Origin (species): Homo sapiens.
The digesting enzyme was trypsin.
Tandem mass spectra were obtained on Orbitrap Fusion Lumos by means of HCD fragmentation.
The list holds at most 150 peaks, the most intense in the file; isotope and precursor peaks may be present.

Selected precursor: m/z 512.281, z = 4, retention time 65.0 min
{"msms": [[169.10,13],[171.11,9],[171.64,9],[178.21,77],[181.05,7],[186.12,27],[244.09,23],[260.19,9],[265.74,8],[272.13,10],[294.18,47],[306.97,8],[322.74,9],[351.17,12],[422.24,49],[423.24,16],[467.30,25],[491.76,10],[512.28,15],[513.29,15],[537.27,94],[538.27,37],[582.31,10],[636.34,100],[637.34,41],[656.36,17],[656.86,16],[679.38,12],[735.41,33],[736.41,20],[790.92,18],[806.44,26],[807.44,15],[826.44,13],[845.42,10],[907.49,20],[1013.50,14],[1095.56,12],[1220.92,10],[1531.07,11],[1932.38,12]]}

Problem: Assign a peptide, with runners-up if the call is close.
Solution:
- IGKPAPDFK[GG]ATAVVDGAFK (near certain, 99%)

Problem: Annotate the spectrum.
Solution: 169.10 -> int. PA, 171.11 -> b2, 186.12 -> int. GK, 244.09 -> int. DGA, 272.13 -> int. VDG, 294.18 -> y2, 422.24 -> y4, 423.24 -> y4 isotope, 467.30 -> b5, 512.28 -> parent 4+, 537.27 -> y5, 538.27 -> y5 isotope, 636.34 -> y6, 637.34 -> y6 isotope, 656.36 -> b12 2+, 679.38 -> b7, 735.41 -> y7, 736.41 -> y7 isotope, 806.44 -> y8, 807.44 -> y8 isotope, 826.44 -> b8, 907.49 -> y9

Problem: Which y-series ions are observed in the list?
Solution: y2, y4, y5, y6, y7, y8 and y9.

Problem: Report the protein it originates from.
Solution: Peroxiredoxin-2 (PRDX2, P32119), residues 8 to 26.

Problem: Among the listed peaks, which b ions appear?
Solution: b2, b5, b7, b8 and b12.

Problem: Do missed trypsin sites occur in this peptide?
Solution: Missed cleavages: none.